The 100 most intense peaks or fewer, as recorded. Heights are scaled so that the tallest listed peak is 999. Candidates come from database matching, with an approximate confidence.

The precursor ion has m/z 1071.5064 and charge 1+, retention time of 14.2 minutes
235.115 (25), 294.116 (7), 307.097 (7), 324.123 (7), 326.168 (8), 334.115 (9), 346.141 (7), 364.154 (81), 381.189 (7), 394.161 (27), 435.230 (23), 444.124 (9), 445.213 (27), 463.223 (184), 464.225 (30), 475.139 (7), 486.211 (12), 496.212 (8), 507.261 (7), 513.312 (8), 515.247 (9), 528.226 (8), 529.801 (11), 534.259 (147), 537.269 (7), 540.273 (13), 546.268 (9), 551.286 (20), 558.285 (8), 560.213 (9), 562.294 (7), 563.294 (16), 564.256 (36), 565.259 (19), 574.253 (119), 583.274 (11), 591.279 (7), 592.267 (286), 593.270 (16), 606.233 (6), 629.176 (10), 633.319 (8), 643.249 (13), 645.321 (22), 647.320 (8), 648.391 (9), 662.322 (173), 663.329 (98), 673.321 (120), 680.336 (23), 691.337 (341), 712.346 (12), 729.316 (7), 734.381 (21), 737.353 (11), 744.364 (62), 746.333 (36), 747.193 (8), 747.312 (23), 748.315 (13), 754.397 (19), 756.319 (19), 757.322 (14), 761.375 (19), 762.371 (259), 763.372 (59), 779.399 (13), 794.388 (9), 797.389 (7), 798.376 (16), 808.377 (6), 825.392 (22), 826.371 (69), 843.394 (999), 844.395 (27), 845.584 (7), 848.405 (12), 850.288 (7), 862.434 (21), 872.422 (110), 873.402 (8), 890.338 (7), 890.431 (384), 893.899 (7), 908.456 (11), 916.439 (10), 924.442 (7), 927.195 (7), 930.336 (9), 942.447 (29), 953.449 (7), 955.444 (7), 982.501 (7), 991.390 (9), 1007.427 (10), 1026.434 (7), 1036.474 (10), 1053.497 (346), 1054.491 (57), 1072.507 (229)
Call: EVPHEVAQY
Assignment confidence: very strong, 99%
Modified residues: none
Formula: C48H70N12O16
Calculated monoisotopic mass: 1070.5033 Da
Explained intensity: 81%
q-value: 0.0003
Taxon: Homo sapiens
Precursor neutral mass: 1070.499 Da
Order taken from the database: none
Fragment annotation:
  746.33 y6
  843.39 y7
  942.45 y8
  326.17 b3
  463.22 b4
  592.27 b5
  691.34 b6
  762.37 b7
  890.43 b8
  591.28 y5-H2O
  729.32 y6-NH3
  825.39 y7-H2O
  826.37 y7-NH3
  924.44 y8-H2O
  445.21 b4-H2O
  574.25 b5-H2O
  673.32 b6-H2O
  744.36 b7-H2O
  872.42 b8-H2O
  873.40 b8-NH3
  435.23 a4
  734.38 a7
  862.43 a8
  1053.50 parent-H2O
  235.12 PH internal
  364.15 PHE internal
  534.26 PHEVA internal
  662.32 PHEVAQ internal
  464.23 b4 isotope
  593.27 b5 isotope
  663.33 PHEVAQ internal isotope
  763.37 b7 isotope
  844.40 y7 isotope
  1054.49 parent-H2O isotope

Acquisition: The sample is from Homo sapiens. Sample conditions: material: pleural effusion cells; clinical group: epithelioid malignant pleural mesothelioma; extract: HLA class I peptides (W6/32 immunoprecipitation). Was there a digestion step? No, the peptides were measured without protease treatment. Acquisition instrument: Bruker Daltonics timsTOF series.